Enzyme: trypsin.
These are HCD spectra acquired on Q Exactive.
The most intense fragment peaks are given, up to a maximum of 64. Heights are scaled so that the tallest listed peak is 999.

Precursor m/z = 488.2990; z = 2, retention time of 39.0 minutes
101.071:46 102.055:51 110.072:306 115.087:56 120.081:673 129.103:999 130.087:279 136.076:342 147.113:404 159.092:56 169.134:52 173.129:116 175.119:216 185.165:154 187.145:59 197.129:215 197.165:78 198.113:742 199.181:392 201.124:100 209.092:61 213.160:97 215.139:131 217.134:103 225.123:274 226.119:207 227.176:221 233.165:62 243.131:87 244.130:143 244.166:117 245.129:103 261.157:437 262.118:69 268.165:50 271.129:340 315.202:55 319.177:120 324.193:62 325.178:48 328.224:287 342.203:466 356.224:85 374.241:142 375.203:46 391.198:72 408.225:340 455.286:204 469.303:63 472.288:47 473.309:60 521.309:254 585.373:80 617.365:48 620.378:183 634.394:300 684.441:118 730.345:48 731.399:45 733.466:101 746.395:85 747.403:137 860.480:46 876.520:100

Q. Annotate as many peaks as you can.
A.
mz,ion
129.103,y1-H2O
120.081,imm. F
261.157,y2
147.113,y1
408.225,y3
328.224,a3
130.087,y1-NH3
225.123,b2-H2O
521.309,y4
455.286,b4
620.378,y5
244.130,y2-NH3
215.139,a2
733.466,y6
391.198,y3-NH3
473.309,LVIF internal
102.055,a1
375.203,IFN internal

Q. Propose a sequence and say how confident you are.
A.
#1 ELLVIFNK - 0.99

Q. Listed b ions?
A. b4.

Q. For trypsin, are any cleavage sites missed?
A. None present.